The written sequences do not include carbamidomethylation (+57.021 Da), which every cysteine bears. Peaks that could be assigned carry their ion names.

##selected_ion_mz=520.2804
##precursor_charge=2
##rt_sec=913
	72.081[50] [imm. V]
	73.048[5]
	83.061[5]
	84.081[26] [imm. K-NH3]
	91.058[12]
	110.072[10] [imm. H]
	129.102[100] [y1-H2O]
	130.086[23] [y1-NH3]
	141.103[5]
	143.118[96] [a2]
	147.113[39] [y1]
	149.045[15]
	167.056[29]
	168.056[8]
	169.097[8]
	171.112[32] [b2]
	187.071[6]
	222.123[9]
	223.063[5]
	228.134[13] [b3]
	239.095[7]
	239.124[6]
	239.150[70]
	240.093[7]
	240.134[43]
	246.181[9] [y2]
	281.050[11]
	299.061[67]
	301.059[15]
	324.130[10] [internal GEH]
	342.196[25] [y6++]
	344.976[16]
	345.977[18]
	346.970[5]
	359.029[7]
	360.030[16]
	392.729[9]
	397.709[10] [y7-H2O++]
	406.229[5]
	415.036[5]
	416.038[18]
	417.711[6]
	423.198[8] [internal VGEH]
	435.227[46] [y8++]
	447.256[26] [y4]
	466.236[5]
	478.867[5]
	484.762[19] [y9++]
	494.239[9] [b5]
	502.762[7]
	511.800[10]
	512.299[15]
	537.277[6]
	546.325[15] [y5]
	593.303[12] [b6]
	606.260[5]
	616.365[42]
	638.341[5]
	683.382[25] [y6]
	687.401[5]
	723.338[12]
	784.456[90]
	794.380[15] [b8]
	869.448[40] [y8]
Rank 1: AVGEHVSNVK
Match confidence: 99%
Elemental formula: C44H74N14O15
Theoretical neutral mass: 1038.5458 Da
Mass error: +0.4 ppm
Species: Bacillus atrophaeus
Order taken from the database: S7-N8
Probable second peptide in the scan: QKPAPLTSAK (2+), giving 406.23 y4, 616.37 y6, 687.40 y7, 784.46 y8

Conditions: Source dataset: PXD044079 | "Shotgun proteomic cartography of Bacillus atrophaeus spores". The biological source of the sample is Bacillus atrophaeus ATCC 9372. Recorded for this sample: strain: ATCC 9372; material: spores; extract: SDS-PAGE single band, trypsin digest. Proteolysis was carried out with trypsin. The instrument was Q Exactive HF.